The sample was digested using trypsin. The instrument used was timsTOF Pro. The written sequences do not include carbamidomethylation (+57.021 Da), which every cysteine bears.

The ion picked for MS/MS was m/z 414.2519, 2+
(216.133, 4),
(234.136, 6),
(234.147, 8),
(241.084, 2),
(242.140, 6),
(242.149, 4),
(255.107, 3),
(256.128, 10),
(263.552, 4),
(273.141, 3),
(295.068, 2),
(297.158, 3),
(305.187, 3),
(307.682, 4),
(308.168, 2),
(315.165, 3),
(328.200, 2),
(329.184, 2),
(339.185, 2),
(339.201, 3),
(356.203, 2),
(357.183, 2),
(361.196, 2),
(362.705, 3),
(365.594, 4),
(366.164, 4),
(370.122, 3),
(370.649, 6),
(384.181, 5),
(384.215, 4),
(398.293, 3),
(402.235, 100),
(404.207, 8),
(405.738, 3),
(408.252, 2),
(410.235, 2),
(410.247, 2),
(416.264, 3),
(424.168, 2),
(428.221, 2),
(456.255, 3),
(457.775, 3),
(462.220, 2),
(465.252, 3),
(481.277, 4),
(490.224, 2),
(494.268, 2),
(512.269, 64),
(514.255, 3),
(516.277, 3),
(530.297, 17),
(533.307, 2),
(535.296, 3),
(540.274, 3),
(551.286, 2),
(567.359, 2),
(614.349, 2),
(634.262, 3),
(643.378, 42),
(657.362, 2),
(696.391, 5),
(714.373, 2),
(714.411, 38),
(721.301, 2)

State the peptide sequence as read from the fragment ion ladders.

Precursor at m/z 414.2519 and 2+, hence neutral mass 826.489 Da.

y ladder from the C-terminus, baseline water + proton = 19.018:
y2 234.147: +215.129 = a gap, perhaps K + S
y3 305.187: +71.040 = A
y4 402.235: +97.048 = P
y5 530.297: +128.062 = Q
y6 643.378: +113.081 = L/I
y7 714.411: +71.033 = A
Intact peptide (MH+) less the final y ion: 113.09 = L/I

Putting the steps together: LALQPA[215.129]. This is not a full sequence. Any L could be I.

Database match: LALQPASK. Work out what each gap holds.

The gap of 215.129 is SK, calculated 215.127.
The whole peptide comes to 826.491 Da, against 826.489 measured.

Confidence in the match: 99%
Labelled peaks: 234.147 = y2 +SK, 305.187 = y3 +A, 402.235 = y4 +P, 530.297 = y5 +Q, 643.378 = y6 +L, 714.411 = y7 +A, 216.133 = y2-H2O, 696.391 = y7-H2O, 405.738 = parent-NH3(2+), 242.149 = int(LQ), 256.128 = int(PAS), 297.158 = int(QPA), 339.201 = int(LQP)